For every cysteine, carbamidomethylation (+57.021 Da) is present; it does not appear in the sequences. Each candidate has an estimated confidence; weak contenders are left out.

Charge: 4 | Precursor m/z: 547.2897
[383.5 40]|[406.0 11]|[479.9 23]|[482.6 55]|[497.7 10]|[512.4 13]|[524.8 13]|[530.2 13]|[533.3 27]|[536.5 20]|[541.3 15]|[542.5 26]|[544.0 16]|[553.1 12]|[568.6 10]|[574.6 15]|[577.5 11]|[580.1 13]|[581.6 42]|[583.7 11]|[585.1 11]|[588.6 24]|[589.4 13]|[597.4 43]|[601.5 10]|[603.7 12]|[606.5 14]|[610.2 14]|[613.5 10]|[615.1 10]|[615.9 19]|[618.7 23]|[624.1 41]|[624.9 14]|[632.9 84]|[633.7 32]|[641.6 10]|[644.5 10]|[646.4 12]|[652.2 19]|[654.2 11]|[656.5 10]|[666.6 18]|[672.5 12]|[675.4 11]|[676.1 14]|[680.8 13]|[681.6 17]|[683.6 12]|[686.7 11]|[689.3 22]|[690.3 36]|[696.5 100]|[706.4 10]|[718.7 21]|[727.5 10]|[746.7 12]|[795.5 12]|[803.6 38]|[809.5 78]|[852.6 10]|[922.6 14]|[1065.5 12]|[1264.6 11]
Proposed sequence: KAMKGFGTDEQAIIDVVAHR (0.99)
Source protein: Annexin (ANXA7, A0A6J0TH16) | Taxon: Pogona vitticeps | Order not shown by the fragments: K1-T8, D9-E10, A18-R20
Fragment assignments:
[383.5 40] <y3>|[406.0 11] <?>|[479.9 23] <?>|[482.6 55] <y4>|[497.7 10] <?>|[512.4 13] <?>|[524.8 13] <?>|[530.2 13] <?>|[533.3 27] <b10²⁺>|[536.5 20] <?>|[541.3 15] <?>|[542.5 26] <?>|[544.0 16] <?>|[553.1 12] <?>|[568.6 10] <?>|[574.6 15] <?>|[577.5 11] <?>|[580.1 13] <?>|[581.6 42] <y5>|[583.7 11] <?>|[585.1 11] <?>|[588.6 24] <b11-H2O²⁺>|[589.4 13] <?>|[597.4 43] <b11²⁺>|[601.5 10] <?>|[603.7 12] <?>|[606.5 14] <?>|[610.2 14] <?>|[613.5 10] <?>|[615.1 10] <?>|[615.9 19] <?>|[618.7 23] <?>|[624.1 41] <b12-H2O²⁺>|[624.9 14] <?>|[632.9 84] <b12²⁺>|[633.7 32] <?>|[641.6 10] <?>|[644.5 10] <?>|[646.4 12] <?>|[652.2 19] <?>|[654.2 11] <?>|[656.5 10] <?>|[666.6 18] <?>|[672.5 12] <?>|[675.4 11] <?>|[676.1 14] <?>|[680.8 13] <?>|[681.6 17] <?>|[683.6 12] <y12²⁺>|[686.7 11] <?>|[689.3 22] <?>|[690.3 36] <?>|[696.5 100] <y6>|[706.4 10] <?>|[718.7 21] <?>|[727.5 10] <?>|[746.7 12] <?>|[795.5 12] <?>|[803.6 38] <b15²⁺>|[809.5 78] <y7>|[852.6 10] <?>|[922.6 14] <y8>|[1065.5 12] <b10>|[1264.6 11] <b12>

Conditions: The biological source of the sample is Pogona vitticeps. The protein sample was treated with trypsin for digestion. The instrument was Orbitrap Fusion Lumos. The fragment scans are low resolution (about ±0.5 m/z).